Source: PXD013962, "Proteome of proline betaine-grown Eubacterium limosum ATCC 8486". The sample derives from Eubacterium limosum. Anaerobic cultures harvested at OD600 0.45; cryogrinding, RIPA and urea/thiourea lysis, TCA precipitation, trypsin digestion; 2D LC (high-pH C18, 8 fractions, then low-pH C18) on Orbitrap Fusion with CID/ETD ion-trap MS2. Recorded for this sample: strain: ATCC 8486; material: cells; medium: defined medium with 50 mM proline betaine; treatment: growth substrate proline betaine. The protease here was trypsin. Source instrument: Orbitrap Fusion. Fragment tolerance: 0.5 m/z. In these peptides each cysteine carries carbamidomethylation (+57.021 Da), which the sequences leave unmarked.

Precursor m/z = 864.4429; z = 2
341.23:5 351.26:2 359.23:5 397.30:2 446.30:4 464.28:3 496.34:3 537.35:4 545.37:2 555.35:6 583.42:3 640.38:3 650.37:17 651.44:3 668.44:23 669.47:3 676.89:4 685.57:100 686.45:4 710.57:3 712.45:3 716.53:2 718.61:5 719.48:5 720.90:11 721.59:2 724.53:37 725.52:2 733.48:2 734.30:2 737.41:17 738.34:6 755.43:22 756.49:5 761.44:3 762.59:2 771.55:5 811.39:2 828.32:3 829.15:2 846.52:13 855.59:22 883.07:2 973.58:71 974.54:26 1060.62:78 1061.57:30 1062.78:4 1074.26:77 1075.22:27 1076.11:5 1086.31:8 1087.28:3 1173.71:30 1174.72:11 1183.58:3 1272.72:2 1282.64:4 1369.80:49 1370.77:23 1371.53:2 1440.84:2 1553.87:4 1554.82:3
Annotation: {"446.30": "y(4)", "545.37": "y(5) +V", "761.44": "y(7) +TD", "973.58": "y(9) +PD", "1060.62": "y(10) +S", "1173.71": "y(11) +L", "1272.72": "y(12) +V", "1369.80": "y(13) +P", "685.57": "y(13)++", "720.90": "y(14)++ +A", "771.55": "y(15)++ +T", "555.35": "b(6)", "668.44": "b(7) +L", "755.43": "b(8) +S", "1183.58": "b(12)", "1282.64": "b(13) +V", "1553.87": "b(16) +SAI", "341.23": "b(4)-H2O", "537.35": "b(6)-H2O", "650.37": "b(7)-H2O", "737.41": "b(8)-H2O", "640.38": "a(7)", "855.59": "parent-H2O++", "669.47": "b(7) isotope", "738.34": "b(8)-H2O isotope", "756.49": "b(8) isotope", "974.54": "y(9) isotope", "1061.57": "y(10) isotope", "1174.72": "y(11) isotope", "1370.77": "y(13) isotope", "1554.82": "b(16) isotope"}
Candidates:
1) GETAPVLSPDTDVSAIR [0.99]
Precursor error: -1.4 ppm; Matched intensity: 71%; Bonds covered: 11 of 16; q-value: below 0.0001; Source protein: Mannitol-specific phosphotransferase enzyme IIA component (B2M23_01705, A0AAC9QRI0); Position in protein: 356-372